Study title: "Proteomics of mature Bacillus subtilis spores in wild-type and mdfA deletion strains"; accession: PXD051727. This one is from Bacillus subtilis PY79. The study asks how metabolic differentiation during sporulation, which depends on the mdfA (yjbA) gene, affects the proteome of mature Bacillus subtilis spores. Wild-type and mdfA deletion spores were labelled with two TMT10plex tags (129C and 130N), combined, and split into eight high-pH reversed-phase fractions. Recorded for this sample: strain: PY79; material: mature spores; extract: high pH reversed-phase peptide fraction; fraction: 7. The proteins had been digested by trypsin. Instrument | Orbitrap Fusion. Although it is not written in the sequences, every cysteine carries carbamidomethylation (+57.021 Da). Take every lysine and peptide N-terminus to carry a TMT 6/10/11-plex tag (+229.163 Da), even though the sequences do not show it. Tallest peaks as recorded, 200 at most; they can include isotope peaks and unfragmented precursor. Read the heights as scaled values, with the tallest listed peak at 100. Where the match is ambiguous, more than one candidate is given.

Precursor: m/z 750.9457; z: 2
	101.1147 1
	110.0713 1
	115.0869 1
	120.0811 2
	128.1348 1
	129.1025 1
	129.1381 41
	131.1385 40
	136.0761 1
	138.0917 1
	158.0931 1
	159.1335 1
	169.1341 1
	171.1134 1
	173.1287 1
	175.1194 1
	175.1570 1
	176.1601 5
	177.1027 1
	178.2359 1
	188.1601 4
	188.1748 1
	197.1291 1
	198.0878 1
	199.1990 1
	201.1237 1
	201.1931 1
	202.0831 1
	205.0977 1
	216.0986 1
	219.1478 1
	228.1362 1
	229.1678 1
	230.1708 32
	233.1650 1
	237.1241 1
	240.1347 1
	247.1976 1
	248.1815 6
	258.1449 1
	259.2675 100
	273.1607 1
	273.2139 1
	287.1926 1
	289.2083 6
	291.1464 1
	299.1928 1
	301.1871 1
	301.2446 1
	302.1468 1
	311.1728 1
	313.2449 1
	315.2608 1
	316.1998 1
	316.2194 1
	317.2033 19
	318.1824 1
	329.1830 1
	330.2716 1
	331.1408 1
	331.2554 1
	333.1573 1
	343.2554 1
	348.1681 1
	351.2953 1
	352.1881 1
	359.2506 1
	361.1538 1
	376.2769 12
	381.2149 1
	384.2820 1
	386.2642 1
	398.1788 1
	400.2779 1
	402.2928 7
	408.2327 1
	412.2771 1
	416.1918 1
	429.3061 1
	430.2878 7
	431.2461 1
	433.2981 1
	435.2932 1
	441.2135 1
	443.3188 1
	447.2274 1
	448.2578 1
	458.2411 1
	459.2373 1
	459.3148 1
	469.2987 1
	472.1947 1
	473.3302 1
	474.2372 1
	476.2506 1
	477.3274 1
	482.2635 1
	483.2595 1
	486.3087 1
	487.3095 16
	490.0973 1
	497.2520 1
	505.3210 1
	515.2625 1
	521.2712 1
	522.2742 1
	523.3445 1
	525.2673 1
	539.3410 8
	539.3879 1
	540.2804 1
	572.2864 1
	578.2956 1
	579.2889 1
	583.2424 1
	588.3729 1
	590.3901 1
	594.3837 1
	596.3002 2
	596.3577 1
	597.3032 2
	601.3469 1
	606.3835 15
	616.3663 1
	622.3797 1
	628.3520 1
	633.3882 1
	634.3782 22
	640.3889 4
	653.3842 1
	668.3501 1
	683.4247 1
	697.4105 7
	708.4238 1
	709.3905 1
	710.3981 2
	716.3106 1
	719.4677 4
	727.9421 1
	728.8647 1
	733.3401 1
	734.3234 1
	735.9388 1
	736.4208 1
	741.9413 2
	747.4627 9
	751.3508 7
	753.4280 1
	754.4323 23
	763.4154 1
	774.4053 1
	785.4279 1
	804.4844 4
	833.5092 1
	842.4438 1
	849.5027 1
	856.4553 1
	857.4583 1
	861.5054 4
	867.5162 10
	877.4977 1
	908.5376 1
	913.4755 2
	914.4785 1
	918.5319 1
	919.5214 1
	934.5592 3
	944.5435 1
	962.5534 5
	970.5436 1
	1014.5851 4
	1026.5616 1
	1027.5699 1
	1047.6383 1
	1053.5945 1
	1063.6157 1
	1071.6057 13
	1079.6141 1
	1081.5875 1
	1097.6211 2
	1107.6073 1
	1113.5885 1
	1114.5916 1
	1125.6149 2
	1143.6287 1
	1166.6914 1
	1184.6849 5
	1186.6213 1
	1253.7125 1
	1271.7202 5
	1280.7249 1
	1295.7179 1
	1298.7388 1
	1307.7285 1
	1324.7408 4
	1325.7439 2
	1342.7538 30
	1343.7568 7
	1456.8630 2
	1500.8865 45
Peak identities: y1 +K 376.2769, y2 +Y 539.3410, y3 +T 640.3889, y4 +G 697.4105, y5 +G 754.4323, y6 +I 867.5162, y7 +F 1014.5851, y8 +G 1071.6057, y9 +I 1184.6849, b1 +S 317.2033, b2 +I 430.2878, b3 +G 487.3095, b4 +F 634.3782, b5 +I 747.4627, b6 +G 804.4844, b7 +G 861.5054, b8 +T 962.5534, b9 +Y 1125.6149, y1-NH3 359.2506, y3-H2O 622.3797, y5-H2O 736.4208, y6-H2O 849.5027, y8-H2O 1053.5945, y9-H2O 1166.6914, b2-H2O 412.2771, b3-H2O 469.2987, b4-H2O 616.3663, b8-H2O 944.5435, b9-H2O 1107.6073, a1 289.2083, a2 402.2928, a3 459.3148, a4 606.3835, a5 719.4677, a7 833.5092, a8 934.5592, a9 1097.6211, parent-H2O²⁺ 741.9413, parent 1500.8865, internal IG 171.1134, internal GF-CO 177.1027, internal GGT-H2O 198.0878, internal GF 205.0977, internal GGT 216.0986, internal IGG 228.1362, internal IGF 318.1824, internal IGGT 329.1830, Imm-F 120.0811, Imm-Y 136.0761, cleaved tag 230.1708, tag reporter 128.1348, tag reporter 129.1381, tag reporter 131.1385
Peptide candidates:
#1 SIGFIGGTYK	0.99
Chemical formula: C65[13C]8H115N13[15N]2O18
Bonds covered: 9 of 9
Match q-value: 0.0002
From protein: HTH-type transcriptional regulator GanR (ganR, O07008)
Location: 171-180
Species: Bacillus subtilis
Precursor neutral mass: 1499.877 Da
Residues the ladder does not order: none